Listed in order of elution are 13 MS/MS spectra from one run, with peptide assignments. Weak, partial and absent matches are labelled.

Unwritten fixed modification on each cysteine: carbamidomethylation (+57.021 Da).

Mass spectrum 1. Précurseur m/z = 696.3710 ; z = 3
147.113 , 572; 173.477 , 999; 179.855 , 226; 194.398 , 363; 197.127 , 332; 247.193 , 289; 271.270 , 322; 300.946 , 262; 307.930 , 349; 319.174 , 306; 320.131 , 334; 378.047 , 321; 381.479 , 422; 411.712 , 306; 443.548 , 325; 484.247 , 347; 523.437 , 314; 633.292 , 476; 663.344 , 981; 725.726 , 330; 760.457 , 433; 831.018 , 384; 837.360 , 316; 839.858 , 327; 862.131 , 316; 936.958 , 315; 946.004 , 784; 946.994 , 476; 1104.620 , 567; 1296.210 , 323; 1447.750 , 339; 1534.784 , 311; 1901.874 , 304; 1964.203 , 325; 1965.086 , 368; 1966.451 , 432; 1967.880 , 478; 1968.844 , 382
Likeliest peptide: VPSAESGGGLQSSAVKEDLKK (90%)
Mods: none | Calculated monoisotopic mass: 2086.0906 Da | Error: +0.3 ppm | Explained intensity: 26%
What each peak is: y1 147.113 | y6 760.457 | y10 1104.620 | y19(2+) 946.004 | y20(3+) 663.344 | b2 197.127 | b5 484.247

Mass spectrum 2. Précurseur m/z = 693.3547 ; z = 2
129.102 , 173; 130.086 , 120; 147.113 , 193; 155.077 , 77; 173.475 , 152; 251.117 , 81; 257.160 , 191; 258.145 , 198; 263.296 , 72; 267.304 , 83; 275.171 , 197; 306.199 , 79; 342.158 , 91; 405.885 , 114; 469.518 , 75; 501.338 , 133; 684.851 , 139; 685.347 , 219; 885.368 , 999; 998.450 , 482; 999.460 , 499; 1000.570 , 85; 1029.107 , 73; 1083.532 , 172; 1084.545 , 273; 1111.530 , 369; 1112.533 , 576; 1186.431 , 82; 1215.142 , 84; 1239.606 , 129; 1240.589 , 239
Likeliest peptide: [Gln->pyro-Glu]-QRENTASDILQK (90%)
Mods: cyclisation to pyroglutamate on the N-terminus | Calculated monoisotopic mass: 1384.6947 Da | Error: +0.1 ppm | Explained intensity: 57%
What each peak is: y1 147.113 | y2 275.171 | y4 501.338 | b6(2+) 342.158 | b8 885.368 | b9 998.450 | b10 1111.530 | y1-18 129.102 | y1-17 130.086 | y2-18 257.160 | y2-17 258.145 | b9 13C 999.460

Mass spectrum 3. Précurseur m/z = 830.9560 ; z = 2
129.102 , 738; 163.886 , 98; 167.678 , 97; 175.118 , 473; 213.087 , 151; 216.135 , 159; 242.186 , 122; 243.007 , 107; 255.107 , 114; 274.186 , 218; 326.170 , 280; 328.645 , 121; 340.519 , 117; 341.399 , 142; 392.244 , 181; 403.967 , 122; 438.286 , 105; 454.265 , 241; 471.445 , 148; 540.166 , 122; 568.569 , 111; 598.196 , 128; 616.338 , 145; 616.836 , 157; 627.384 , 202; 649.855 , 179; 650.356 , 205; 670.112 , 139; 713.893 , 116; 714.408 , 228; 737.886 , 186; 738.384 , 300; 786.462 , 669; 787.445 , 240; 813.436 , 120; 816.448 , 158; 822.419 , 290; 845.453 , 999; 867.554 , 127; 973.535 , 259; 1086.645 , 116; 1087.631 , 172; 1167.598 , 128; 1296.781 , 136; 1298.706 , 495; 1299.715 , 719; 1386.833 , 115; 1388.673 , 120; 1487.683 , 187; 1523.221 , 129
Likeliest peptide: FSKPDLKPFTPEVR (99%)
Mods: none | Calculated monoisotopic mass: 1659.8984 Da | Error: -0.6 ppm | Explained intensity: 40%
What each peak is: y1 175.118 | y2 274.186 | y7 845.453 | y8 973.535 | y9 1086.645 | y11 1298.706 | y11(2+) 649.855 | y12(2+) 713.893 | b7 816.448 | internal PDL 326.170 | internal KPDL 454.265 | y11(2+) 13C 650.356 | y11 13C 1299.715

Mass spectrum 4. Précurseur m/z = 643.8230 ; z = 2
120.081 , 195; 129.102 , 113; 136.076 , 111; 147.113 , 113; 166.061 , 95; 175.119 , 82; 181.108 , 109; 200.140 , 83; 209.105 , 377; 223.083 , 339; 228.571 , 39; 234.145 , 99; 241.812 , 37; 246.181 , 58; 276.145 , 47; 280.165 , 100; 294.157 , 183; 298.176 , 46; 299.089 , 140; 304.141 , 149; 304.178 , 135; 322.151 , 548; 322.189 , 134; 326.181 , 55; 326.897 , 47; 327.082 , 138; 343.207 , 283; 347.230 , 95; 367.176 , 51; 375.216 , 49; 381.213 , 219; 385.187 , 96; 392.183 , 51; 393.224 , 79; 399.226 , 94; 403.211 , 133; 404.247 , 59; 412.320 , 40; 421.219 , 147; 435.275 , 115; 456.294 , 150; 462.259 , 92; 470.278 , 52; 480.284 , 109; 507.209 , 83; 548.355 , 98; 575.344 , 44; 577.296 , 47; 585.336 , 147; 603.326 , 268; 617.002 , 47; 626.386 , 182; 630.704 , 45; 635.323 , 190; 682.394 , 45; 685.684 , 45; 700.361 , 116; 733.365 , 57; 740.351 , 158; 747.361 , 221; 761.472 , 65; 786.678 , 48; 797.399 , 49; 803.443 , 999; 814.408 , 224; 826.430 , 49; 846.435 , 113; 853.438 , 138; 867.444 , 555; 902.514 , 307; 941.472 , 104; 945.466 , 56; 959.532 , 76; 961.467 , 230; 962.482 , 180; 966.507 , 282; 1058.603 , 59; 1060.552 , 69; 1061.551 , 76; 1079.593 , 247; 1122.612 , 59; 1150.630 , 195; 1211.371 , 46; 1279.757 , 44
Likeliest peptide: EPVFNDELPAR (90%)
Mods: none | Calculated monoisotopic mass: 1285.6303 Da | Error: +0.9 ppm | Explained intensity: 14%
What each peak is: y1 175.119 | y3 343.207 | y4 456.294 | y5 585.336 | y6 700.361 | y7 814.408 | y8 961.467 | y9 1060.552 | y3-17 326.181 | a3 298.176 | imm F 120.081 | y9 13C 1061.551
Another precursor seems to contribute: HALIIYDDLSK [z=2] - y1 147.113 | b2 209.105 | y2 234.145 | b3 322.189 | y3 347.230 | b4 435.275 | y4 462.259 | b5 548.355 | y6 740.351 | b8 941.472 | y9 1079.593 | y10 1150.630

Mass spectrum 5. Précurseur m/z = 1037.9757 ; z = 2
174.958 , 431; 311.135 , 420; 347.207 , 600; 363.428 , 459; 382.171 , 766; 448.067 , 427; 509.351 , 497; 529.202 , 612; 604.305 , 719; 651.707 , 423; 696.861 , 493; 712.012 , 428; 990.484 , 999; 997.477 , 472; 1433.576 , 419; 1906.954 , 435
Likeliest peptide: [Gln->pyro-Glu]-QQAAM[Oxidation]GSQGNLSAEVEQATR (90%)
Mods: cyclisation to pyroglutamate on the N-terminus and oxidation on M5 | Calculated monoisotopic mass: 2073.9385 Da | Error: -0.8 ppm | Explained intensity: 48%
What each peak is: y3 347.207 | y5 604.305 | y9 990.484 | b3 311.135 | b4 382.171 | b5 529.202

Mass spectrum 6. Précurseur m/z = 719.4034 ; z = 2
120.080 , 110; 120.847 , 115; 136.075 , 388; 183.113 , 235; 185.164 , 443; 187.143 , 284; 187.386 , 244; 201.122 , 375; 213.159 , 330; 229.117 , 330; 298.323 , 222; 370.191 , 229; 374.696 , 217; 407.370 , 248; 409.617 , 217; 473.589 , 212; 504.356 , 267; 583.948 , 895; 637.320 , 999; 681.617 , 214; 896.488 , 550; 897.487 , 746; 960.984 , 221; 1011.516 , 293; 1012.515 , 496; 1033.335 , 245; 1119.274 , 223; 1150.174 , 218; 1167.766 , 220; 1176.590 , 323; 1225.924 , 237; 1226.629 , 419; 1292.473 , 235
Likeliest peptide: VLTIDPTEFKFK (90%)
Mods: none | Calculated monoisotopic mass: 1436.7915 Da | Error: +0.5 ppm | Explained intensity: 16%
What each peak is: y7 896.488 | y8 1011.516 | b2 213.159 | a2 185.164 | imm F 120.080

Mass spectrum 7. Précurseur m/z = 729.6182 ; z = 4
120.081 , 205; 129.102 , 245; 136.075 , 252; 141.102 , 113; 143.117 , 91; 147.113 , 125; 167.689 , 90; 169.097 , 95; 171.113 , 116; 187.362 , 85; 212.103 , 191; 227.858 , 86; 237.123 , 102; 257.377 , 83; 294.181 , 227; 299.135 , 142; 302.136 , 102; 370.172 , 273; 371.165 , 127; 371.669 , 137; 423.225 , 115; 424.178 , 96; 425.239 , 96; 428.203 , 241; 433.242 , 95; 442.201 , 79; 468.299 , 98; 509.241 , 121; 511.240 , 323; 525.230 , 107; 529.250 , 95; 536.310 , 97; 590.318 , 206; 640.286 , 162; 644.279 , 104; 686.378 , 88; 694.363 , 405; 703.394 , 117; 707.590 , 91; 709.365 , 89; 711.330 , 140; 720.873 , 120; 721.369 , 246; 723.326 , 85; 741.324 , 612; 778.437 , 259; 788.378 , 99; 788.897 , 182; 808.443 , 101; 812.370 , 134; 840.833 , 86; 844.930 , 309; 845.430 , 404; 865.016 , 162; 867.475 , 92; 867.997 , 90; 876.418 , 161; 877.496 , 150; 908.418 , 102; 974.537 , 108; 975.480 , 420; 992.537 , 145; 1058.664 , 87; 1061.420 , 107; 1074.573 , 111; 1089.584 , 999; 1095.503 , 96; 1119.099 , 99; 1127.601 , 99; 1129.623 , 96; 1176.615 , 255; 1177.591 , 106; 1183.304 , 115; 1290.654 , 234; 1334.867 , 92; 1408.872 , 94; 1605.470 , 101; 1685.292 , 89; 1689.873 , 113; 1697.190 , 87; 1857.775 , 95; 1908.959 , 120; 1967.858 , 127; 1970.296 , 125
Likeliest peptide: NSGHIVTVASVCGHGVIPYLIPYCSSK (90%)
Mods: only the fixed ones | Calculated monoisotopic mass: 2914.4470 Da | Error: -1.1 ppm | Explained intensity: 24%
What each peak is: y1 147.113 | y5 644.279 | y6 741.324 | y6(2+) 371.165 | y17(2+) 975.480 | b5 509.241 | b7 709.365 | b8 808.443 | b16(2+) 788.378 | b17(2+) 844.930 | y1-18 129.102 | y6-18 723.326 | b22-18(2+) 1127.601 | imm Y 136.075 | b17(2+) 13C 845.430
Another precursor seems to contribute: APNSPDVLEIEFK [z=2] - b2 169.097 | y2 294.181 | b4 370.172 | y3 423.225 | y4 536.310 | y6 778.437 | y9 1089.584 | y10 1176.615 | y11 1290.654

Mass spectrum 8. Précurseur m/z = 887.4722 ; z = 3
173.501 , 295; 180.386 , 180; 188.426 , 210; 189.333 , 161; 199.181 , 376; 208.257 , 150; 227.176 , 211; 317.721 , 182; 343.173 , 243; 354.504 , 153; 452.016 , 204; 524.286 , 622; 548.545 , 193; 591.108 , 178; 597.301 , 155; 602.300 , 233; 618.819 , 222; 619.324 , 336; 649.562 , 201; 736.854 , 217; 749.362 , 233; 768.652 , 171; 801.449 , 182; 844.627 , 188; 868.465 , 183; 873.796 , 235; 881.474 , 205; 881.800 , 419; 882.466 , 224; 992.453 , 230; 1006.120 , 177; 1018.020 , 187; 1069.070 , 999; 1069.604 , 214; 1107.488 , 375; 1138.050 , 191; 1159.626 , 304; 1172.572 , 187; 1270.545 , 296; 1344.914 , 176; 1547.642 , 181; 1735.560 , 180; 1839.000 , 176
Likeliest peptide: RADIGISALTITPDRENVVDFTTR (60%)
What each peak is: y4 524.286 | y10(2+) 618.819 | y15(2+) 882.466 | y18(2+) 1018.020 | y21(2+) 1159.626 | b3 343.173 | b20(2+) 1069.070 | parent-18(3+) 881.474 | parent-17(3+) 881.800 | y10(2+) 13C 619.324

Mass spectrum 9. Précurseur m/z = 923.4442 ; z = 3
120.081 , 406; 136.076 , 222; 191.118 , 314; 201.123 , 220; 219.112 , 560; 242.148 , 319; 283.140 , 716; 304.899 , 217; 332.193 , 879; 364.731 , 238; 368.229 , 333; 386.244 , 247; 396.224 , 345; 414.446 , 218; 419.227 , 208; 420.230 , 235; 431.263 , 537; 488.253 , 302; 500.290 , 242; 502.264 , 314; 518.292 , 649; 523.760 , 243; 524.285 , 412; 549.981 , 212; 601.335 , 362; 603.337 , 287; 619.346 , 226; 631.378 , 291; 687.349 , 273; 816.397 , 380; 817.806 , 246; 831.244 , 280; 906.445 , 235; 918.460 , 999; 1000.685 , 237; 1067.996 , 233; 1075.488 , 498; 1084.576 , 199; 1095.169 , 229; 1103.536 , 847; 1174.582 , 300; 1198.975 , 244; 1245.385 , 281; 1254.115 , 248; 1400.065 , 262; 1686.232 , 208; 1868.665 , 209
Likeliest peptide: AFVTSLPGQLQYECAGQGDDLSVGQK (90%)
Mods: only the fixed ones | Calculated monoisotopic mass: 2767.3123 Da | Error: -0.6 ppm | Explained intensity: 64%
What each peak is: y3 332.193 | y4 431.263 | y5 518.292 | y6 631.378 | y9 918.460 | y10(2+) 523.760 | y11 1103.536 | y12 1174.582 | y20(2+) 1075.488 | b2 219.112 | b4 419.227 | b6 619.346 | y5-18 500.290 | b5-18 488.253 | b6-18 601.335 | a2 191.118 | internal VT 201.123 | internal QL 242.148 | internal PGQ 283.140 | internal LPGQ 396.224 | internal PGQLQ 524.285 | internal PGQLQY 687.349 | imm F 120.081 | imm Y 136.076

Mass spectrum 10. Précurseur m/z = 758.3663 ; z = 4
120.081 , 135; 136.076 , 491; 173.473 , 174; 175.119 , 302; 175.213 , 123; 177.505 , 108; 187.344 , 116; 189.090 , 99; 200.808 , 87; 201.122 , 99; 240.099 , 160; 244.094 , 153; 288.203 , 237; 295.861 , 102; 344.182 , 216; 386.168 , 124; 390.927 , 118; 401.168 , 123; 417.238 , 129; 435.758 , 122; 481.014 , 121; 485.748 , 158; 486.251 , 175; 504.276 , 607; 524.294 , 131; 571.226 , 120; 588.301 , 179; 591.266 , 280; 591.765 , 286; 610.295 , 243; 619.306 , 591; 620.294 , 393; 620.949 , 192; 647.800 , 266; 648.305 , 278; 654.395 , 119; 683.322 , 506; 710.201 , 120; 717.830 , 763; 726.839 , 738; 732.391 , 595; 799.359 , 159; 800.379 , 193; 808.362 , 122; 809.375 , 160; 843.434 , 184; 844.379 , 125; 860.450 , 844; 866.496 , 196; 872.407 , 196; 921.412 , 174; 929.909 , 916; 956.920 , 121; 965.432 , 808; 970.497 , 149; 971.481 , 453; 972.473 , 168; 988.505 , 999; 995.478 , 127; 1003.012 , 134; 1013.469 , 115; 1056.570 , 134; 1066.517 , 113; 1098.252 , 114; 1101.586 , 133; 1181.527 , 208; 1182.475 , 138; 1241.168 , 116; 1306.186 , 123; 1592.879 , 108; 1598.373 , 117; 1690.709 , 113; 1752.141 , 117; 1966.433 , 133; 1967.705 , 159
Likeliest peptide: SELEDRHQADIASYQDAIQQLDSELR (98%)
Mods: none | Calculated monoisotopic mass: 3029.4326 Da | Error: +1.1 ppm | Explained intensity: 67%
What each peak is: y1 175.119 | y2 288.203 | y3 417.238 | y4 504.276 | y5 619.306 | y6 732.391 | y7 860.450 | y8 988.505 | y9 1101.586 | b10 1181.527 | b10(2+) 591.266 | b11(2+) 647.800 | b12(2+) 683.322 | b13(2+) 726.839 | b14(2+) 808.362 | b15(2+) 872.407 | b16(2+) 929.909 | b17(2+) 965.432 | y7-17 843.434 | y8-18 970.497 | y8-17 971.481 | y8-18(2+) 485.748 | y8-17(2+) 486.251 | b13-18(2+) 717.830 | b14-18(2+) 799.359 | b16-17(2+) 921.412 | b17-17(2+) 956.920 | b18-17(2+) 1013.469 | a2 189.090 | internal QD 244.094 | imm Y 136.076 | b10(2+) 13C 591.765 | b11(2+) 13C 648.305

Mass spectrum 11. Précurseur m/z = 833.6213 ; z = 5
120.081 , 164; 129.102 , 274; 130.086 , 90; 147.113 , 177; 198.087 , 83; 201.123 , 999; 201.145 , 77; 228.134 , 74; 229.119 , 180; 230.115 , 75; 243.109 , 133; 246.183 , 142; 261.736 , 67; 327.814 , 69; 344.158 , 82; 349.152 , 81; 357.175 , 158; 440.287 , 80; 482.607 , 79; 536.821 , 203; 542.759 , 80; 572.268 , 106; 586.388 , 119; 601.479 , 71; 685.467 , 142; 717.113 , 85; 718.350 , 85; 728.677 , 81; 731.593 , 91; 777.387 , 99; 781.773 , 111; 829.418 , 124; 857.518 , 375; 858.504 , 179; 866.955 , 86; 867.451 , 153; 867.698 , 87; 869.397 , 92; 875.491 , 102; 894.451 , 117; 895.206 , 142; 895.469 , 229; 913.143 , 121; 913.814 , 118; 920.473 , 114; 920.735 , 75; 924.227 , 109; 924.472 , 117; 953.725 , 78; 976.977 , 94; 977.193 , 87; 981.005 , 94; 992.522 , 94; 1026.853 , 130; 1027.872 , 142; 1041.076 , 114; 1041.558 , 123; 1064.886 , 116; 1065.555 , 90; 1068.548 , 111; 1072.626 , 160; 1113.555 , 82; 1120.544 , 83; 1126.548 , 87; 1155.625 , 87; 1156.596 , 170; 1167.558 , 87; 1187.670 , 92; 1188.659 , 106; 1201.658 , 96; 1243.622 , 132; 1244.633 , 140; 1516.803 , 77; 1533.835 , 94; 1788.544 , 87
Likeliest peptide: DIQNTQCLLNVEHLSASCPHVTLQFADSKGDVGLGLVK (90%)
Mods: only the fixed ones | Calculated monoisotopic mass: 4163.0780 Da | Error: -1.9 ppm | Explained intensity: 45%
What each peak is: y1 147.113 | y2 246.183 | y6 586.388 | y7 685.467 | y9 857.518 | y11 1072.626 | y11(2+) 536.821 | y12 1187.670 | y15 1533.835 | y20(2+) 1041.076 | y24(2+) 1243.622 | y24(3+) 829.418 | y29(3+) 1026.853 | b2 229.119 | b3 357.175 | b5 572.268 | y1-18 129.102 | y1-17 130.086 | y15-17 1516.803 | a2 201.123 | internal GLG 228.134 | internal QNT 344.158 | internal LLNV 440.287 | imm F 120.081

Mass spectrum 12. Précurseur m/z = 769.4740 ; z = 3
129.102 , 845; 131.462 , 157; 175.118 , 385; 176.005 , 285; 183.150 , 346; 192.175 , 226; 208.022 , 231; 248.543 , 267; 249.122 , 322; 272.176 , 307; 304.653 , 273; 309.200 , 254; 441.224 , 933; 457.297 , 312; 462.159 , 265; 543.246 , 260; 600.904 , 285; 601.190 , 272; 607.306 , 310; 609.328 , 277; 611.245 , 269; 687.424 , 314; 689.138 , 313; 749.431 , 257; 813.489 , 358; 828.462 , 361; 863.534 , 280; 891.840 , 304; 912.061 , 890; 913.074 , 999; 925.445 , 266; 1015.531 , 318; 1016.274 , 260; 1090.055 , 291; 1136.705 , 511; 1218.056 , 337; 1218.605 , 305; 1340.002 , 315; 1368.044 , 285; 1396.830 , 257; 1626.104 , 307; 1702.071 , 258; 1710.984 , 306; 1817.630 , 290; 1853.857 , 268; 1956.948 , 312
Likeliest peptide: GKGQLPPGPKPLPILGNLLQLR (60%)
What each peak is: y1 175.118 | y7 813.489 | y10 1136.705 | y16(2+) 863.534 | y17(2+) 912.061

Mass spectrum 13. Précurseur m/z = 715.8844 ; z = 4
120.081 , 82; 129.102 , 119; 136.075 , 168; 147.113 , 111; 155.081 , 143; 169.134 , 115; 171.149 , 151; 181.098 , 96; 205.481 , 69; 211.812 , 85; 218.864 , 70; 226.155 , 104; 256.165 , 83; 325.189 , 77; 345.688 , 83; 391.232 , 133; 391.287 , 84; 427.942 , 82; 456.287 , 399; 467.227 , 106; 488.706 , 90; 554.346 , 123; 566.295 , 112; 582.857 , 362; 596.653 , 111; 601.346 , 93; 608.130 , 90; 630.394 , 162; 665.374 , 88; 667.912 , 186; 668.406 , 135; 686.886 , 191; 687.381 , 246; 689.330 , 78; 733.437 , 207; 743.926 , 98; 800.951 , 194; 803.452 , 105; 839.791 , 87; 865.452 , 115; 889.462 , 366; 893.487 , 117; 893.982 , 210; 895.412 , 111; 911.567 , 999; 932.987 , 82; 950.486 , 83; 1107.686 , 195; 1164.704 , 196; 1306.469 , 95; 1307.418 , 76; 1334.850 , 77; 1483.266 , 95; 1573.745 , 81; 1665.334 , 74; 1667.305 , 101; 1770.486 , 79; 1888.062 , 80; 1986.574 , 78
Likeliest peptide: VVGYFVSGCDPTIMGIGPVPAINGALKK (90%)
Mods: only the fixed ones | Calculated monoisotopic mass: 2859.5027 Da | Error: +2.0 ppm | Explained intensity: 48%
What each peak is: y1 147.113 | y6 630.394 | y9 911.567 | y9(2+) 456.287 | y11 1107.686 | y11(2+) 554.346 | y12 1164.704 | y12(2+) 582.857 | y14(2+) 667.912 | y15(2+) 733.437 | b3 256.165 | b5 566.295 | b6 665.374 | y1-18 129.102 | a2 171.149 | internal GP 155.081 | internal GIGP 325.189 | internal VGYF 467.227 | imm F 120.081 | imm Y 136.075

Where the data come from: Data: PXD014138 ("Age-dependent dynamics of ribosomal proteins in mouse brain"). Taxonomy: Mus musculus. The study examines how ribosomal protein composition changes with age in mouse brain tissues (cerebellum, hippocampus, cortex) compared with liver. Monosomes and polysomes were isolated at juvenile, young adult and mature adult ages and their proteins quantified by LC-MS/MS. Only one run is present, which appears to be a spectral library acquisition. Experimental condition: strain: CD-1 IGS. Digestion of the proteins employed trypsin. Spectra were acquired on Orbitrap Fusion.